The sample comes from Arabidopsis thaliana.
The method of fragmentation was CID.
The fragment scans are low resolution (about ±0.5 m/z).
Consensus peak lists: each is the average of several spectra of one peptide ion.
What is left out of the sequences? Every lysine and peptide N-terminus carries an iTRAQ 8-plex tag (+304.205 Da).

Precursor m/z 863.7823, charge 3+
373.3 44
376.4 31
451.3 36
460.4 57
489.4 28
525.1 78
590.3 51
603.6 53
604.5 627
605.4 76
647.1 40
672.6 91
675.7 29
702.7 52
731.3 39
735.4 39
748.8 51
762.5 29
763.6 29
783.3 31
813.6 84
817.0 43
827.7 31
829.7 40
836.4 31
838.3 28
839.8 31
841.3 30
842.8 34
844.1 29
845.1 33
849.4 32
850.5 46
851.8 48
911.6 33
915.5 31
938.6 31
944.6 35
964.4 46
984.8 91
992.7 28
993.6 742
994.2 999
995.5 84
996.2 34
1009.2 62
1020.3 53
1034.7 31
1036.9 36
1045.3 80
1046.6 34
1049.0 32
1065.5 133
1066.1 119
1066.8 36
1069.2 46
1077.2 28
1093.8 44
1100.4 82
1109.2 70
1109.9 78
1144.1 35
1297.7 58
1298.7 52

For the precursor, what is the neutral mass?
Applying (m/z − 1.00728) × 3 yields 2588.325 Da.

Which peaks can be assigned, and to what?
373.3 y3, 376.4 b1, 460.4 y4, 489.4 b2, 604.5 b3, 605.4 b3 M+1, 675.7 b10++, 813.6 b12++, 911.6 b6, 944.6 b14++, 964.4 y8, 984.8 y17-H2O++, 993.6 y17++, 1009.2 b15++, 1065.5 b16++, 1100.4 b17-H2O++, 1109.2 b17++, 1297.7 y11, 1298.7 y11 M+1

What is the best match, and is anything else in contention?
AIDPPLHMLGFEFDELSPTR
Estimated confidence: secure

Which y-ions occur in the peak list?
y3, y4, y8, y11 and y17.

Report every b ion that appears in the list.
b1, b2, b3, b6, b10, b12, b14, b15, b16 and b17.

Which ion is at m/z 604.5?
The m/z 604.5 peak is b3, meaning the first 3 residues (AID), charge 1+.

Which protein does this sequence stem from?
1,4-dihydroxy-2-naphthoyl-CoA thioesterase 1 (DHNAT1, Q9SX65), residues 10 to 29.